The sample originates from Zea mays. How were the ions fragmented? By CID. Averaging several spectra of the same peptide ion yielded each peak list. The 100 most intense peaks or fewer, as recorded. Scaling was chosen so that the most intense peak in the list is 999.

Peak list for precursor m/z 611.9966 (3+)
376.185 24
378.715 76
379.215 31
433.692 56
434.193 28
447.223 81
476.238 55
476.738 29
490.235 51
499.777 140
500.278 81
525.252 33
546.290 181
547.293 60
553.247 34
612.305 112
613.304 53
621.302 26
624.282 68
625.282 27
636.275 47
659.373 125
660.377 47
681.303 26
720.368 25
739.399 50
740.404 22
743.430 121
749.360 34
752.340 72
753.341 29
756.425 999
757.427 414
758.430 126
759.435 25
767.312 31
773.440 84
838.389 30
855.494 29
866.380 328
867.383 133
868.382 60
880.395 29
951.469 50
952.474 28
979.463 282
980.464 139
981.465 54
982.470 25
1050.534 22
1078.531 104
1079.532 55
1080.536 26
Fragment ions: 376.185 (y3+); 447.223 (y4+); 546.290 (y5+); 659.373 (y6+); 756.425 (y7+); 378.715 (y7++); 855.494 (y8+); 553.247 (b5+); 624.282 (b6+); 681.303 (b7+); 752.340 (b8+); 866.380 (b9+); 433.692 (b9++); 979.463 (b10+); 490.235 (b10++); 1078.531 (b11+); 739.399 (y7-NH3+); 525.252 (a5+); 838.389 (a9+); 951.469 (a10+); 1050.534 (a11+); 379.215 (y7++ isotope); 434.193 (b9++ isotope); 547.293 (y5+ isotope); 625.282 (b6+ isotope); 660.377 (y6+ isotope); 740.404 (y7-NH3+ isotope); 753.341 (b8+ isotope); 757.427 (y7+ isotope); 758.430 (y7+ 2nd isotope); 759.435 (y7+ 3rd isotope); 867.383 (b9+ isotope); 868.382 (b9+ 2nd isotope); 952.474 (a10+ isotope); 980.464 (b10+ isotope); 981.465 (b10+ 2nd isotope); 982.470 (b10+ 3rd isotope); 1079.532 (b11+ isotope); 1080.536 (b11+ 2nd isotope)
Possible peptides:
- VMQGHAGANLVPLVASNR, probability 99%
Mods: none; Calculated monoisotopic mass: 1832.9679 Da; Matched intensity: 82%; Bond coverage: 11 of 17; Order not shown by the fragments: V1-H5, S16-R18